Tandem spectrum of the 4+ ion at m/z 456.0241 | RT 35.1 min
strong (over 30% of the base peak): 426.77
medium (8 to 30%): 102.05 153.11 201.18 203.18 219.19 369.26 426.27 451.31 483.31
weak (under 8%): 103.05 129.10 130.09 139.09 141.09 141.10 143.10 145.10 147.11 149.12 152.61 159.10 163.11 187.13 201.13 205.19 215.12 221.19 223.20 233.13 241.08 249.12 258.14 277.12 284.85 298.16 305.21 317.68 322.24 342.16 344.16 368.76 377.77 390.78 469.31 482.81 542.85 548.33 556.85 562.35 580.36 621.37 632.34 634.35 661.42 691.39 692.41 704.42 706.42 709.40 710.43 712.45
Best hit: [iTRAQ8plex]-K[iTRAQ8plex]DLFEEK[iTRAQ8plex], probability 50%; or [iTRAQ8plex]-K[iTRAQ8plex]DIFEEK[iTRAQ8plex], probability 50%
Observed mass: 1820.067 Da
Fragment ions, assuming the first: [(102.05, "imm. E"), (249.12, "int. FE-CO"), (277.12, "int. FE"), (305.21, "intact tag"), (369.26, "b1²⁺"), (426.77, "b2²⁺"), (451.31, "y1"), (483.31, "b3²⁺"), (548.33, "b4-NH3²⁺"), (556.85, "b4²⁺"), (562.35, "y2-H2O"), (580.36, "y2"), (621.37, "b5²⁺"), (691.39, "y3-H2O"), (709.40, "y3")]

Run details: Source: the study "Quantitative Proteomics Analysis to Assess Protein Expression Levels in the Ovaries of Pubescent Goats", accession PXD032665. The biological material was derived from Capra hircus. Proteins were subjected to digestion with trypsin. Mass spectrometer used: Q Exactive HF.